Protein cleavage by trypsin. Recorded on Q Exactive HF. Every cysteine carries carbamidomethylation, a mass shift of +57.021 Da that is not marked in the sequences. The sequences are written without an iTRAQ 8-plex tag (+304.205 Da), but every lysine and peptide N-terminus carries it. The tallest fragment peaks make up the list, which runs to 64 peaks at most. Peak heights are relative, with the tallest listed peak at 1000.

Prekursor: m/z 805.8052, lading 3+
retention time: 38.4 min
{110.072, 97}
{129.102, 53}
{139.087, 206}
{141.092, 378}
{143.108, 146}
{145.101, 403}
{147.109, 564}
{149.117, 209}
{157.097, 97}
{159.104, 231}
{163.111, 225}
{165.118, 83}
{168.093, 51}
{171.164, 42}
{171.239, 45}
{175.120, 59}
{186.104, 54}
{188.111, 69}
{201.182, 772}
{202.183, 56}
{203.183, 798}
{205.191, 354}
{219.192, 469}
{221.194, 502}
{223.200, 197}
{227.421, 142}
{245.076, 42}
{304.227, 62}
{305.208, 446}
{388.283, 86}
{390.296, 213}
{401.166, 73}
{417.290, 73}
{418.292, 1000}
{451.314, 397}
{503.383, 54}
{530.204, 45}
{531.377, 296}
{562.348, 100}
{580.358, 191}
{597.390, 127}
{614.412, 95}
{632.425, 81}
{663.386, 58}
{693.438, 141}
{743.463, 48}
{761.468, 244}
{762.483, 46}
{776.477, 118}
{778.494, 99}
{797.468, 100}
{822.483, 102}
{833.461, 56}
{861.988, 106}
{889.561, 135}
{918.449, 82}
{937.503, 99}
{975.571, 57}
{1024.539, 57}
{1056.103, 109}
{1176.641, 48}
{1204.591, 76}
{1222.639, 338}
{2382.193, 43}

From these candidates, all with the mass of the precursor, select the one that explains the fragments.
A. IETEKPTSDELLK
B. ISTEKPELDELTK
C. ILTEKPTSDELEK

C fits best.

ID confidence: 99%
Annotated peaks: whole tag = 305.208, a1 = 390.296, PTSD internal = 401.166, b1 = 418.292, y1 = 451.314, a2 = 503.383, PTSDE internal = 530.204, b2 = 531.377, y2-H2O = 562.348, y2 = 580.358, b5++ = 597.390, b3-H2O = 614.412, b3 = 632.425, y3 = 693.438, b4-H2O = 743.463, b4 = 761.468, LTEK internal = 776.477, b9++ = 797.468, y4 = 822.483, b10++ = 861.988, y5 = 937.503, y6 = 1024.539, y8 = 1222.639